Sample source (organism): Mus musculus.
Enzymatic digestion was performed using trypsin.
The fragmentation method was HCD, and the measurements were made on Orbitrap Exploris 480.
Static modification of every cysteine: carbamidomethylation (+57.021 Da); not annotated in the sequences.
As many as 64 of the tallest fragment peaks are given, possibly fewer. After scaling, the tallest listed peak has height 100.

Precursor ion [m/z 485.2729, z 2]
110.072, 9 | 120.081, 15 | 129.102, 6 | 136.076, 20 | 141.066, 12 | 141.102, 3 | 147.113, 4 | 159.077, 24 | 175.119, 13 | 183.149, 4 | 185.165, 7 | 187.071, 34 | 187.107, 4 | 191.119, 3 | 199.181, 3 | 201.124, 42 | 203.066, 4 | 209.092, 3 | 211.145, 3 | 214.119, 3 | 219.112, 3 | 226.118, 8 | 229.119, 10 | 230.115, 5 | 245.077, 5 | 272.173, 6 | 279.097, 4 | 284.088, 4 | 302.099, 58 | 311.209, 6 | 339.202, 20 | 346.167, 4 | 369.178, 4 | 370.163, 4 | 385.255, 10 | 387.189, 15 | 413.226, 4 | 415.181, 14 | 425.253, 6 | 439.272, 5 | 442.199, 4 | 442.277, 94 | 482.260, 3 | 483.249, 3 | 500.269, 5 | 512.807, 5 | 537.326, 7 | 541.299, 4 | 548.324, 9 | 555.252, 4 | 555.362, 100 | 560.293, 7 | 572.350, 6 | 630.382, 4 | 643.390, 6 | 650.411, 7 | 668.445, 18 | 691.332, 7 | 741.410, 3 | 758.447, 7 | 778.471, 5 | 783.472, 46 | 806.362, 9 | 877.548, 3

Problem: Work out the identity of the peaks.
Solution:
| m/z | ion |
|---|---|
| 159.077 | a2 |
| 175.119 | y1 |
| 183.149 | internal PL-CO |
| 187.071 | b2 |
| 201.124 | internal DI-CO |
| 211.145 | internal PL |
| 229.119 | internal DI |
| 245.077 | internal ED |
| 284.088 | b3-H2O |
| 302.099 | b3 |
| 385.255 | y3 |
| 387.189 | a4 |
| 415.181 | b4 |
| 425.253 | y4-NH3 |
| 442.277 | y4 |
| 555.362 | y5 |
| 668.445 | y6 |
| 783.472 | y7 |

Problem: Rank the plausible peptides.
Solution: GEDILGPLR [99%]

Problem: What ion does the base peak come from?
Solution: m/z 555.362 represents y5, namely the last 5 residues (LGPLR), charge 1+.